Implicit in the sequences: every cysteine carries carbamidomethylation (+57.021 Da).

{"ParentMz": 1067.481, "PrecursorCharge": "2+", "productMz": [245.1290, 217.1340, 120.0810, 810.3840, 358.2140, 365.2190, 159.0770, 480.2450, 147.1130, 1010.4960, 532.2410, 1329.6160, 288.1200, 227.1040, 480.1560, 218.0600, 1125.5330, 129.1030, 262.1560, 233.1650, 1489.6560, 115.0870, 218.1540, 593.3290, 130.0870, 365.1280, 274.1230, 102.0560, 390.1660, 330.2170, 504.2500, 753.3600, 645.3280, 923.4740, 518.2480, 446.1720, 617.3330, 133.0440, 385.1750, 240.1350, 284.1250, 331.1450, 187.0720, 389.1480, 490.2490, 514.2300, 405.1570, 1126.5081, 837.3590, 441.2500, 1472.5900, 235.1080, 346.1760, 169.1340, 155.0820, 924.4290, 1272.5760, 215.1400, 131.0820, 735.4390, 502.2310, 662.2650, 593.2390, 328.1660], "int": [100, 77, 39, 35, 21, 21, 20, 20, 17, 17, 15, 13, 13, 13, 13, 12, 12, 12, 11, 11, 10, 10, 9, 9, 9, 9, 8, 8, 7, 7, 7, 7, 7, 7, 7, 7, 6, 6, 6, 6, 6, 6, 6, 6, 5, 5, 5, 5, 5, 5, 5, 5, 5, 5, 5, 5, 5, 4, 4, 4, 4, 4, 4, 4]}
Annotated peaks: 147.11 = y1 +K; 218.15 = y2 +A; 365.22 = y3 +F; 480.25 = y4 +D; 593.33 = y5 +I; 753.36 = y6 +C; 810.38 = y7 +G; 923.47 = y8 +I; 1010.50 = y9 +S; 1125.53 = y10 +D; 1272.58 = y11 +F; 1329.62 = y12 +G; 1489.66 = y13 +C; 159.08 = b2 +TG; 288.12 = b3 +E; 385.18 = b4 +P; 532.24 = b5 +F; 645.33 = b6 +I; 129.10 = y1-H2O; 130.09 = y1-NH3; 514.23 = b5-H2O; 131.08 = a2; 504.25 = a5; 617.33 = a6; 187.07 = internal GE; 217.13 = internal PF-CO; 218.06 = internal CG; 227.10 = internal EP; 245.13 = internal PF; 274.12 = internal IC; 284.13 = internal GEP; 331.15 = internal ICG; 358.21 = internal PFI; 365.13 = internal CGF; 389.15 = internal CID; 446.17 = internal GCID; 480.16 = internal CGFD; 518.25 = internal PFIC; 102.06 = imm E; 120.08 = imm F; 133.04 = imm C(cam)
Plausible peptides: {"TGEPFICGFDSIGCIDFAK": "99%"}
Modifications: only the fixed ones
Elemental formula: C95H140N22O30S2
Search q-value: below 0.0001
Protein match: Proteasome subunit beta (pcb-3, Q7SEN9)
Residues: 116-134
Measured neutral mass: 2132.947 Da
Order not shown by the fragments: T1-G2

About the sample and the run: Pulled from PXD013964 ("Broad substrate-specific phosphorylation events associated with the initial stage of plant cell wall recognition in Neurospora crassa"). Organism: Neurospora crassa. Protease for the digest: trypsin. MS/MS acquired on Q Exactive.